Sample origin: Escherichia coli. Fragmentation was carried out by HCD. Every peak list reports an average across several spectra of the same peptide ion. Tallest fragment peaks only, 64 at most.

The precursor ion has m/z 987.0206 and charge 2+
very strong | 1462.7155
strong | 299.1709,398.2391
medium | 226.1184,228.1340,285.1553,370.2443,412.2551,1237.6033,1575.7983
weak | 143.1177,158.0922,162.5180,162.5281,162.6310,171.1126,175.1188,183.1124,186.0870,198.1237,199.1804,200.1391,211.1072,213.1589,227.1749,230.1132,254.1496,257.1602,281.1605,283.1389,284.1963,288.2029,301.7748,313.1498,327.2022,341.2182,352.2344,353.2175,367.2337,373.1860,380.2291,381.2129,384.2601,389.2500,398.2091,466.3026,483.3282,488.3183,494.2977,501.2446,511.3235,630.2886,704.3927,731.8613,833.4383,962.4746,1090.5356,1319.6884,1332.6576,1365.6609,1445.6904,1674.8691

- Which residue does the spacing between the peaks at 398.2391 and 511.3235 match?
  Peak-to-peak difference 113.0844; matches leucine or isoleucine (L/I), residue mass 113.0841.

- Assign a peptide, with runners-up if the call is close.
  1. LNAVIPQFQEESEVTIR: almost certain, 99%

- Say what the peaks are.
  internal AV-CO (143.1177) | y1-NH3 (158.0922) | internal AV (171.1126) | y1 (175.1188) | internal NA (186.0870) | internal PQ-CO (198.1237) | a2 (200.1391) | b2-NH3 (211.1072) | internal VI (213.1589) | internal PQ (226.1184) | b2 (228.1340) | b3-H2O (281.1605) | internal AVI (284.1963) | internal NAV (285.1553) | y2 (288.2029) | b3 (299.1709) | a4 (370.2443) | internal PQF (373.1860) | b4-H2O (380.2291) | b4-NH3 (381.2129) | y3 (389.2500) | b4 (398.2391) | a5 (483.3282) | y4 (488.3183) | b5-NH3 (494.2977) | internal PQFQ (501.2446) | b5 (511.3235) | internal PQFQE (630.2886) | y6 (704.3927) | y12++ (731.8613) | y7 (833.4383) | y8 (962.4746) | y9 (1090.5356) | y10 (1237.6033) | y11 (1365.6609) | y12-NH3 (1445.6904) | y12 (1462.7155) | y13 (1575.7983) | y14 (1674.8691)

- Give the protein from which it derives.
  Endoribonuclease YbeY (ybeY, P0A898), residues 28 to 44.

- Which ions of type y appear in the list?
  y1, y2, y3, y4, y6, y7, y8, y9, y10, y11, y12, y13 and y14.

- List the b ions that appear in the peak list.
  b2, b3, b4 and b5.

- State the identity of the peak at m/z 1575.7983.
  Ion y13 is the peak at m/z 1575.7983: the last 13 residues (IPQFQEESEVTIR), charge 1+.